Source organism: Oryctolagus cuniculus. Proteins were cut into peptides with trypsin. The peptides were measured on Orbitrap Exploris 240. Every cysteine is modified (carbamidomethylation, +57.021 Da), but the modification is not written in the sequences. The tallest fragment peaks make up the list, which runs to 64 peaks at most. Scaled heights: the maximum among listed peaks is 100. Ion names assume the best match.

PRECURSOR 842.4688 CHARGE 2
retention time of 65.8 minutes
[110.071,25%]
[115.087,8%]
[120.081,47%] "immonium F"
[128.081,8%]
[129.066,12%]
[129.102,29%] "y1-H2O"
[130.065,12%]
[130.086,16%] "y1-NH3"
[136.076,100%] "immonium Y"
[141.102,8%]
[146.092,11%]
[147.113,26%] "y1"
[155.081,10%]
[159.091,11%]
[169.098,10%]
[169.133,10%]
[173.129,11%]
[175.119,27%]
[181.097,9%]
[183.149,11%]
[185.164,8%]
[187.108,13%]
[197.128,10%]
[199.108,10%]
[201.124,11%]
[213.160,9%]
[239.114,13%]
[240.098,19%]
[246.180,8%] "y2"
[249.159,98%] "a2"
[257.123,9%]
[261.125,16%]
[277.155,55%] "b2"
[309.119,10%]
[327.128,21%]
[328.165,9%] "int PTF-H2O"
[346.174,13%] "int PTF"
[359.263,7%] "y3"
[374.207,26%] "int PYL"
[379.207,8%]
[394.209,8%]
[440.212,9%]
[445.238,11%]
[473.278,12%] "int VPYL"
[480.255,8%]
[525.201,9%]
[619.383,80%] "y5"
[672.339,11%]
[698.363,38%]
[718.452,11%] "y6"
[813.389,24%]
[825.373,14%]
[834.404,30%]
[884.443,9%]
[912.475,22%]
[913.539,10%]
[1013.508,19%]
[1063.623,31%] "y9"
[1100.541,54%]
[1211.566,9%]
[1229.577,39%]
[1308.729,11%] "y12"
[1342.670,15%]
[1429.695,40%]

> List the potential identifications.
YIVSGTPTFVPYLVK (firm, 99%)

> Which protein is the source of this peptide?
Neuronal cell adhesion molecule (NRCAM, A0A5F9DCZ1), residues 806 to 820.

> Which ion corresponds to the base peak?
m/z 136.076 is labelled immonium Y, which refers to the immonium ion of tyrosine.